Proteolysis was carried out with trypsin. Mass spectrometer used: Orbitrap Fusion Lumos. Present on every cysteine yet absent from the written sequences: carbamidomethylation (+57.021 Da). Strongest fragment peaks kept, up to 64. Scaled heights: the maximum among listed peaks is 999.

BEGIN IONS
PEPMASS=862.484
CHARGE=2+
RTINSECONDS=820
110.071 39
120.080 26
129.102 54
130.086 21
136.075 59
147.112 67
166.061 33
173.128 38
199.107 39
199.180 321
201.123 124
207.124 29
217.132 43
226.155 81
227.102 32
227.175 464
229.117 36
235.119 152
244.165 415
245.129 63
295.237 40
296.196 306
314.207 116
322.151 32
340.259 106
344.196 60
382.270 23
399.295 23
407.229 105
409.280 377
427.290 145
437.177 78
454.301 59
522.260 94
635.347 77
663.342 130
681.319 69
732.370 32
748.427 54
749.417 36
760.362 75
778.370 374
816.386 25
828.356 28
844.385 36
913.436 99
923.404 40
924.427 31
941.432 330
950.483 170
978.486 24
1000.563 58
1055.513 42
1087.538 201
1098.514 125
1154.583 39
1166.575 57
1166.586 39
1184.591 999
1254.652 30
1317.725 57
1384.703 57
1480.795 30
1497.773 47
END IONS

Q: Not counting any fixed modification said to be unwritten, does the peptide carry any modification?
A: No reportable modification.

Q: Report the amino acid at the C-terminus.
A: Lysine [K].

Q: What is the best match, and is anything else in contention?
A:
* LLLSIPHSDLLDYPK | 0.99

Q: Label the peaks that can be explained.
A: 1184.591 y10 | 227.175 b2 | 244.165 y2 | 409.280 b4-H2O | 199.180 a2 | 296.196 internal LLS-H2O | 1087.538 y9 | 950.483 y8 | 235.119 internal PH | 427.290 b4 | 663.342 internal PHSDLL | 201.123 internal LS | 314.207 internal LLS | 340.259 b3 | 407.229 y3 | 522.260 y4 | 226.155 y2-H2O | 437.177 internal PHSD | 635.347 y5 | 147.112 y1 | 136.075 imm(Y) | 1317.725 b12 | 1384.703 y12 | 748.427 y6 | 129.102 y1-H2O | 1497.773 y13 | 110.071 imm(H) | 1166.586 y10-H2O | 173.128 internal LS-CO | 229.117 internal DL | 322.151 internal PHS | 1480.795 b13 | 207.124 internal PH-CO | 399.295 a4 | 130.086 y1-NH3

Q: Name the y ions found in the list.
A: y1, y2, y3, y4, y5, y6, y8, y9, y10, y12 and y13.